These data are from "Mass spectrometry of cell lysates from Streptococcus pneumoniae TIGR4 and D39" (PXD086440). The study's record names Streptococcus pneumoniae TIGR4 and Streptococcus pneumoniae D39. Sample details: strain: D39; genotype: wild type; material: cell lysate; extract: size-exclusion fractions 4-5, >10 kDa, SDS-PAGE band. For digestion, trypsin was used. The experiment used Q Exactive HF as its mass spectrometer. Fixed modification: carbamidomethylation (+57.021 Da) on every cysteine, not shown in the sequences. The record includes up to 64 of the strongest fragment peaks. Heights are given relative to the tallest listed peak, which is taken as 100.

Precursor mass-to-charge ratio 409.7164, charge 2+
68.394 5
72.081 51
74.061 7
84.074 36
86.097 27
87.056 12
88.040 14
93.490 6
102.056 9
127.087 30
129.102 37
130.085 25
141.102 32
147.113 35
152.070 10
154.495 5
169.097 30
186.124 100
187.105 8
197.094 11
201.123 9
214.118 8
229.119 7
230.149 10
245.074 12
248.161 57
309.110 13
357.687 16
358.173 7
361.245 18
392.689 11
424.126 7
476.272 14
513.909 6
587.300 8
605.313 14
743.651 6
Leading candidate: NVEDITK
ID confidence: 99%
Mass error: +0.1 ppm | Explained intensity: 66% | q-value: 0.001 | Protein: Dihydroorotase (pyrC, Q97QN4) | Position in protein: 313-319 | Precursor neutral mass: 817.418 Da
Fragment matches: {"immonium V": 72.081, "immonium T": 74.061, "immonium L/I": 86.097, "a1": 87.056, "immonium D": 88.040, "immonium E": 102.056, "y1-H2O": 129.102, "y1-NH3": 130.085, "y1": 147.113, "a2": 186.124, "b2-NH3": 197.094, "int. VE-CO": 201.123, "b2": 214.118, "int. VE": 229.119, "y2-H2O": 230.149, "y2": 248.161, "y3": 361.245, "y4": 476.272, "y5-H2O": 587.300, "y5": 605.313}